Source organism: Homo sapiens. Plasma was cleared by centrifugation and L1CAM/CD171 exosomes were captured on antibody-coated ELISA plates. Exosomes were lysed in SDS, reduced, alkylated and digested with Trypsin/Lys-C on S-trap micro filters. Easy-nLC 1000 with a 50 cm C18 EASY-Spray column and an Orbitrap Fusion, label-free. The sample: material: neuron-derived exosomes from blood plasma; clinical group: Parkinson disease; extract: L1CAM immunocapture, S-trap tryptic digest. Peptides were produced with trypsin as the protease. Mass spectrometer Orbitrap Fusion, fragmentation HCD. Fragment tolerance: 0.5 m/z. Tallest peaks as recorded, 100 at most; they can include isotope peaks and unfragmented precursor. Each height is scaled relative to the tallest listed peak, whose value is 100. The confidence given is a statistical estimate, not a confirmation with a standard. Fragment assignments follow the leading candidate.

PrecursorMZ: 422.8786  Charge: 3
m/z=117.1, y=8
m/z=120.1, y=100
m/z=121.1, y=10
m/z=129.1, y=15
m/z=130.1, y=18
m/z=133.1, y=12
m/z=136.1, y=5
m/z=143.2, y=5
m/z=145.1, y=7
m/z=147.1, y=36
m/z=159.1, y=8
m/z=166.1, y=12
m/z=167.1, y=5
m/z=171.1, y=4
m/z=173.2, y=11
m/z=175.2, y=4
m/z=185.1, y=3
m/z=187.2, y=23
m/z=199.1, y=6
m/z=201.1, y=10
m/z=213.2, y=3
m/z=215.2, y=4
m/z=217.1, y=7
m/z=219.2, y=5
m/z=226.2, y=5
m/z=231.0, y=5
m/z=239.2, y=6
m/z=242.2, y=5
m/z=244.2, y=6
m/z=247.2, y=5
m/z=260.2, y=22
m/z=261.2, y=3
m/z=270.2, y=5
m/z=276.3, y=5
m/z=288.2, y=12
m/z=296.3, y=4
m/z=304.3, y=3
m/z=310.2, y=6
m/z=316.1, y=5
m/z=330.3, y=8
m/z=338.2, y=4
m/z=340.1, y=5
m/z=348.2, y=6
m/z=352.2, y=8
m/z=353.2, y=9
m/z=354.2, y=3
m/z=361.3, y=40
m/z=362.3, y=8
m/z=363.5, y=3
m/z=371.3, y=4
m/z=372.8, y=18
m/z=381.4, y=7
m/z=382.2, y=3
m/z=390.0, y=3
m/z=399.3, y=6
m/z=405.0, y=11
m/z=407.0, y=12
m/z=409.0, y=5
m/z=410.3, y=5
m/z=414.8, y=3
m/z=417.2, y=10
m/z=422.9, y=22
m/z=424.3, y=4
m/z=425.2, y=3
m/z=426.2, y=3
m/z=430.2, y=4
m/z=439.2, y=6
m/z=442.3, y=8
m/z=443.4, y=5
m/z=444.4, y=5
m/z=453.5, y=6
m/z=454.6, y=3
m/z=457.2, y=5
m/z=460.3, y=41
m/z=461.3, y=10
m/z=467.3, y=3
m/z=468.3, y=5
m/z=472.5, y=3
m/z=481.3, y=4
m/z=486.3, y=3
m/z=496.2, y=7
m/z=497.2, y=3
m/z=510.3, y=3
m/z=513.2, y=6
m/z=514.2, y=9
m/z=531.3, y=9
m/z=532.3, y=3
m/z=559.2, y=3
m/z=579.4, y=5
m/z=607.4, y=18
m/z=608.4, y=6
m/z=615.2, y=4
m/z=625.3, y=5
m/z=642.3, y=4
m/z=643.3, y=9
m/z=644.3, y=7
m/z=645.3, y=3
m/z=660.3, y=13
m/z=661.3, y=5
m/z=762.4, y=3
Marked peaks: 120.1 is immonium F | 129.1 is y1-H2O | 130.1 is y1-NH3 | 147.1 is y1 | 217.1 is b2 | 260.2 is y2 | 288.2 is b3 | 361.3 is y3 | 362.3 is y3 isotope | 417.2 is b4 | 460.3 is y4 | 461.3 is y4 isotope | 514.2 is b5-NH3 | 531.3 is b5 | 532.3 is b5 isotope | 607.4 is y5 | 608.4 is y5 isotope | 643.3 is b6-NH3 | 660.3 is b6 | 661.3 is b6 isotope
Possible peptides: {"TN[Deamidated]AENEFVTIK": 0.98}
Calculated mass: 1265.6139 Da
Precursor error: +0.0 ppm
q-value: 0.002
Protein's organism: Homo sapiens
Measured neutral mass: 1265.614 Da
Residues the ladder does not order: T1-N2